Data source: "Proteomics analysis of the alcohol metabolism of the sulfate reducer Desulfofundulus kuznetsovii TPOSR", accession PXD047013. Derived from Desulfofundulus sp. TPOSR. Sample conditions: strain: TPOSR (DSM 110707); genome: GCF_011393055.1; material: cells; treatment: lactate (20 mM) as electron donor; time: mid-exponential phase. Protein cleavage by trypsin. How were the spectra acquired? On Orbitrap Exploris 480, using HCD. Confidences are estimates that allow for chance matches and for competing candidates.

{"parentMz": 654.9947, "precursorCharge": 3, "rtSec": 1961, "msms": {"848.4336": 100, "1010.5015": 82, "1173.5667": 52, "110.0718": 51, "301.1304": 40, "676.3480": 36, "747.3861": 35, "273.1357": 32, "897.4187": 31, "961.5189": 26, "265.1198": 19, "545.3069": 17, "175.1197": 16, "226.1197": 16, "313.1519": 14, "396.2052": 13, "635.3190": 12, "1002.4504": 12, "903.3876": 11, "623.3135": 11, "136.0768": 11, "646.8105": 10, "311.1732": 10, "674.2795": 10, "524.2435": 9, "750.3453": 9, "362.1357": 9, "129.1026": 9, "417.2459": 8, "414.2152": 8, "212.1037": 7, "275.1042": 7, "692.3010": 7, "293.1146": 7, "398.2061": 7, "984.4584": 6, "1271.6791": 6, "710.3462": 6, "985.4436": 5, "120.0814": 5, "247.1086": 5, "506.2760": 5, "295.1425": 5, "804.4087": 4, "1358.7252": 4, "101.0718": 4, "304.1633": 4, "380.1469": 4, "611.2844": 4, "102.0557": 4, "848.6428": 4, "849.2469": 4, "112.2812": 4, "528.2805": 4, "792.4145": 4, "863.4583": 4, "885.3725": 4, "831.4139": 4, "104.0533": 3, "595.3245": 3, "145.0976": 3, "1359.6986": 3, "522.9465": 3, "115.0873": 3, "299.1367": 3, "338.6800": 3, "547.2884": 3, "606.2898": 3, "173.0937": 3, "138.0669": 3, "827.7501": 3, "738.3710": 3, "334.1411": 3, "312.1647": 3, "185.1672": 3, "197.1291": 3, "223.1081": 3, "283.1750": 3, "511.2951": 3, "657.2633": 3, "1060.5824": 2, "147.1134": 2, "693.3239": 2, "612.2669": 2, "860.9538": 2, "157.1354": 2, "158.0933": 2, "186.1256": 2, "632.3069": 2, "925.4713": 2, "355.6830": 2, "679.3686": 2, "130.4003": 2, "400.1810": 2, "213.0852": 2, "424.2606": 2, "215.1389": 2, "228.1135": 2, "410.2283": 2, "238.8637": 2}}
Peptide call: EYSPQSPNVITAMQLER 99%
Formula: C84H135N23O29S
Monoisotopic mass: 1961.9517 Da
Error: +5.4 ppm
Explained intensity: 48%
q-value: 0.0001
Observed mass: 1961.962 Da
Order not shown by the fragments: E1-Y2, P4-Q5, P7-N8
Peak identities: y(1) (175.12) | y(2) (304.16) | y(3) (417.25) | y(4) (545.31) | y(5) (676.35) | y(5)(2+) (338.68) | y(6) (747.39) | y(7) (848.43) | y(8) (961.52) | y(9) (1060.58) | y(11) (1271.68) | y(12) (1358.73) | y(14)(2+) (792.41) | b(2) (293.11) | b(3) (380.15) | b(8) (903.39) | b(9) (1002.45) | y(1)-17 (158.09) | y(4)-17 (528.28) | y(7)-17 (831.41) | b(2)-18 (275.10) | b(3)-18 (362.14) | b(6)-18 (674.28) | b(8)-18 (885.37) | a(1) (102.06) | a(2) (265.12) | internal-TA-28 (145.10) | internal-TA (173.09) | internal-IT-18 (197.13) | internal-PN (212.10) | internal-IT (215.14) | internal-PQ (226.12) | internal-SPQ-18 (295.14) | internal-SPN (299.14) | internal-PNV (311.17) | internal-SPQ (313.15) | internal-SPNV (398.21) | internal-PNVI (424.26) | internal-PQSPNV (623.31) | imm. Q (101.07) | imm. M (104.05) | imm. Y (136.08)
Probably co-isolated: HYLFDEMLSR (2+, m/z 655.82): b(2) (301.13) | b(3) (414.22) | y(4) (506.28) | y(5) (635.32) | y(6) (750.35) | y(7) (897.42) | y(8) (1010.50) | y(9) (1173.57)